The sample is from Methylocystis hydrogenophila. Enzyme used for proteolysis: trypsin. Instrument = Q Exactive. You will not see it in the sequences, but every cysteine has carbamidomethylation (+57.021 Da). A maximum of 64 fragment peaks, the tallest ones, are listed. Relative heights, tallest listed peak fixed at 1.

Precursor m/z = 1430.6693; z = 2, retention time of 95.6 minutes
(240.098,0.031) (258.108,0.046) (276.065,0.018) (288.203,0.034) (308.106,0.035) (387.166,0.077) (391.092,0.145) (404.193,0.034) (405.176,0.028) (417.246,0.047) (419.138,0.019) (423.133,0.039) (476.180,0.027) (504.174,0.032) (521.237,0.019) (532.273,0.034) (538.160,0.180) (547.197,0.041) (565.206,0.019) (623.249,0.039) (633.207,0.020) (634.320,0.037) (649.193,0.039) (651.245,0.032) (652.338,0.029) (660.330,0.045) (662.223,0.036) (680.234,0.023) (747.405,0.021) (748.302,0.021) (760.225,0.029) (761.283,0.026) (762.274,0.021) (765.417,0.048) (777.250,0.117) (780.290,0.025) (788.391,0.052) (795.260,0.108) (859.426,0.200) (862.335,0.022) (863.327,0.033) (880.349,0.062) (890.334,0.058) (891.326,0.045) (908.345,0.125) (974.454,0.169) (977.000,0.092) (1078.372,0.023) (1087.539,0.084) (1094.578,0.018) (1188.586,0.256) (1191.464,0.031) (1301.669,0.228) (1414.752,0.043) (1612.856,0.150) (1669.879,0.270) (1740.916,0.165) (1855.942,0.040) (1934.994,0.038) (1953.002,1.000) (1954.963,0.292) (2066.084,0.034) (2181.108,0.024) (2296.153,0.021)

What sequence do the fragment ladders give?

From precursor m/z 1430.6693 and charge 2+, the neutral mass comes to 2859.324 Da.

y series | from C-terminus | start H2O + H+ (19.018):
y2 288.203: +269.185 = a gap consistent with L/I + R
y3 417.246: +129.043 = E
y4 532.273: +115.027 = D
y5 660.330: +128.057 = Q
y6 788.391: +128.061 = Q
y7 859.426: +71.035 = A
y8 974.454: +115.028 = D
y9 1087.539: +113.085 = L/I
y10 1188.586: +101.047 = T
y11 1301.669: +113.083 = L/I
y12 1414.752: +113.083 = L/I
y14 1612.856: +198.104 = a gap consistent with P + T
y15 1669.879: +57.023 = G
y16 1740.916: +71.037 = A
y17 1855.942: +115.026 = D
y18 1953.002: +97.060 = P
y19 2066.084: +113.082 = L/I
y20 2181.108: +115.024 = D
Intact peptide (MH+) less the final y ion: 679.22 = an unread stretch

b series, read from the N-terminus, beginning at a proton (1.007):
b2 258.108: +257.101 = a gap consistent with A + W, or C(+57.02) + P, or E + Q
b3 405.176: +147.068 = F
b4 565.206: +160.030 = C(+57.02)
b5 680.234: +115.028 = D
b6 795.260: +115.026 = D
b7 908.345: +113.085 = L/I
b? 1191.464: +283.119 = a gap consistent with P + W

Putting the steps together: [257.101]FCDDLPDAG[198.104]LLTLDAQQDE[269.185]. This is not a full sequence. I and L are not distinguished.

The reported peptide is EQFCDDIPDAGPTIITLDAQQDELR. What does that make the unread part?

257.101 Da is EQ, whose residues add up to 257.101.
198.104 Da is PT, whose residues add up to 198.100.
269.185 Da is LR, whose residues add up to 269.185.
Peptide mass: 2859.323 Da (calculated).

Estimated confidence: very strong
Labelled peaks:
240.098: b2-H2O
258.108: b2
276.065: internal CD
288.203: y2
308.106: internal FC
387.166: b3-H2O
391.092: internal CDD
405.176: b3
417.246: y3
423.133: internal FCD
504.174: internal CDDI
532.273: y4
538.160: internal FCDD
547.197: b4-H2O
565.206: b4
660.330: y5
662.223: b5-H2O
680.234: b5
777.250: b6-H2O
788.391: y6
795.260: b6
859.426: y7
880.349: a7
890.334: b7-H2O
891.326: b7-NH3
908.345: b7
974.454: y8
977.000: y18²⁺
1087.539: y9
1188.586: y10
1191.464: b10
1301.669: y11
1414.752: y12
1612.856: y14
1669.879: y15
1740.916: y16
1855.942: y17
1934.994: y18-H2O
1953.002: y18
2066.084: y19
2181.108: y20